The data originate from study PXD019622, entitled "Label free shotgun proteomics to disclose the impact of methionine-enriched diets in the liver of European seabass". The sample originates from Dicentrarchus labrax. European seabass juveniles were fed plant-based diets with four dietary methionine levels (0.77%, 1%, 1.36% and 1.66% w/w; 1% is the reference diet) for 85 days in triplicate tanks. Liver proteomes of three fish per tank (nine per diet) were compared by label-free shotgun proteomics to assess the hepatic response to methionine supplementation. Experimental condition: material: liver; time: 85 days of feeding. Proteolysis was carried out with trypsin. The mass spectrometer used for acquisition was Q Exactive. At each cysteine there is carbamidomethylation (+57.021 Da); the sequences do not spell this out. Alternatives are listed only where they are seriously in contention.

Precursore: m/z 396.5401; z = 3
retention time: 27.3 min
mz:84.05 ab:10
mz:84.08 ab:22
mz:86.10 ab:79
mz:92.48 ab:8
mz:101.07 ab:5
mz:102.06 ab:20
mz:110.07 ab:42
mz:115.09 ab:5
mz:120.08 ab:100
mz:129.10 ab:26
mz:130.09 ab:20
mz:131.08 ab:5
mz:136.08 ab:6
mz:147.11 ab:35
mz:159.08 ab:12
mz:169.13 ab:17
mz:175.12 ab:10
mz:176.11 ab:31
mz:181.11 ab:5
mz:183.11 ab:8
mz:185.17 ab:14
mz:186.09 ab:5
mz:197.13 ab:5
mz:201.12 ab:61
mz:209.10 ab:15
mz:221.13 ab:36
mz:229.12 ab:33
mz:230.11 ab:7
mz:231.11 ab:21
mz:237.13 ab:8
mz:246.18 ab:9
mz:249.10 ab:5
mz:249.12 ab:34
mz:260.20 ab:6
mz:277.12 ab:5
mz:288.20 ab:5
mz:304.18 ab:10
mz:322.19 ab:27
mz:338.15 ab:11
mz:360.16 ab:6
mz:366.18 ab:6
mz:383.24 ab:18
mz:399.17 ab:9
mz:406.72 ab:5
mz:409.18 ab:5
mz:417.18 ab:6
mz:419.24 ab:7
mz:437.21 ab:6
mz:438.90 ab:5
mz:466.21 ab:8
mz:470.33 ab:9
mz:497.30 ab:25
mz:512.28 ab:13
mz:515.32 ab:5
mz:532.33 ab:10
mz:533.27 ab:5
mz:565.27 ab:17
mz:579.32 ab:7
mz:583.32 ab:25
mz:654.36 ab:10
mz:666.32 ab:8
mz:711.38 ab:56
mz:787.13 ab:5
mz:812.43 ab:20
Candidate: VEFTGAAEHVK (prob. 0.99)
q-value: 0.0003 | Observed mass: 1186.598 Da | Order not fixed by the main ion series: V1-E2
Ions assigned:
imm. E-H2O	84.05
imm. K-NH3	84.08
imm. E	102.06
imm. H	110.07
imm. F	120.08
y1-H2O	129.10
y1-NH3	130.09
int TG-CO	131.08
y1	147.11
int TG	159.08
a2	201.12
int FT-CO	221.13
b2	229.12
int TGA	230.11
int FT-H2O	231.11
int HV	237.13
y2	246.18
int FT	249.12
int EF	277.12
int AEH	338.15
int EHV	366.18
y3	383.24
y8(2+)	406.72
int AAEH	409.18
int AEHV	437.21
y4	512.28
y5	583.32
y6	654.36
y7	711.38
y8	812.43